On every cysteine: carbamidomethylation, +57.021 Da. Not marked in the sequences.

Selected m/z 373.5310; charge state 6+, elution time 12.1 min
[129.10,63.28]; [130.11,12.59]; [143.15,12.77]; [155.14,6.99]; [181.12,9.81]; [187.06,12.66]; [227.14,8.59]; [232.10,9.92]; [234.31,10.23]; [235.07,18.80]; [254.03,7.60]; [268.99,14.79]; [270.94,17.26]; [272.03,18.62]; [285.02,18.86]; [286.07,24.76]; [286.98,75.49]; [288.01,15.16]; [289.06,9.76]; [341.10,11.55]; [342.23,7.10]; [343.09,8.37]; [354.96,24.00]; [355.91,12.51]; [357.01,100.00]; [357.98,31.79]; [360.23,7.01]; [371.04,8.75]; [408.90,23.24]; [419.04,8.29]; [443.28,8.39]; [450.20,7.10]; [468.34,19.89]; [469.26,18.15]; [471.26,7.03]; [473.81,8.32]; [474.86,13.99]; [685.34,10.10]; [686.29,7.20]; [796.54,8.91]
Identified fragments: y1-H2O 129.10, y4 468.34, y2 234.31, b2-H2O 227.14, y4-H2O 450.20
Peptide call: EDVERGQVVCKPGSVKPHSK [probable]
Calculated mass: 2235.1430 Da; Share of listed intensity explained: 15%; Cleavages seen: 2 of 19; Precursor neutral mass: 2235.142 Da

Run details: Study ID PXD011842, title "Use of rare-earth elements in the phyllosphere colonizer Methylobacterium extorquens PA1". Species of origin: Methylorubrum extorquens PA1. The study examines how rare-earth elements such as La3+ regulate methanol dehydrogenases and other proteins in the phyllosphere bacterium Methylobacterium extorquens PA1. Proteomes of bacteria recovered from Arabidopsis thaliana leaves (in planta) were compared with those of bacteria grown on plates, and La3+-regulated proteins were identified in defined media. Sample details: strain: PA1; material: bacterial cells. Digestion was done with trypsin. Tandem mass spectra were obtained on Orbitrap Fusion by means of HCD fragmentation. The fragment scans are low resolution (about ±0.5 m/z).